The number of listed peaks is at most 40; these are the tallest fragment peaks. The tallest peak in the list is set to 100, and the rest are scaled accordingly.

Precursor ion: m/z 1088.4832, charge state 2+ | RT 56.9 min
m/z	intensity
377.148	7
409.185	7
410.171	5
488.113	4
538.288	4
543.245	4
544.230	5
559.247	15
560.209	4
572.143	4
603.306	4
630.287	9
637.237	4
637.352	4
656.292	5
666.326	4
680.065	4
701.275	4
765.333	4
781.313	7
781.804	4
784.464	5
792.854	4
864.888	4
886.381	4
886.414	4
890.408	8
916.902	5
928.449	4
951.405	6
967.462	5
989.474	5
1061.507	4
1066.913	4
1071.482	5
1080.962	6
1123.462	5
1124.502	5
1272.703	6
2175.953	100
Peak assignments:
- y6, 781.313
- y8, 951.405
- y16++, 916.902
- b6, 559.247
- b7, 630.287
- b9, 890.408
- b11, 1124.502
- y13-NH3++, 765.333
- y15-NH3++, 864.888
- b10-CH4SO, 989.474
- precursor, 2175.953
Sequence: SQGASQAM[+15.9949]LYATGLNEEDM[+15.9949]K - high
Chemical formula: C88H142N24O36S2 | Calculated mass: 2174.9460 Da | Cleavages seen: 7 of 19 | Observed mass: 2174.952 Da | Order not fixed by the main ion series: S1-A4, S5-Q6, M8-L9, Y10-A11, G13-L14, N15-K20

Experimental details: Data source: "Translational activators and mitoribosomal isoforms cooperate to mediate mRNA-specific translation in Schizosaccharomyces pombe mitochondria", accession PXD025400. The sample was prepared from Schizosaccharomyces pombe 927. Conditions of this sample: material: mitochondria; extract: anti-cMyc immunoprecipitate. Protease for the digest: trypsin. Instrument used: timsTOF Pro.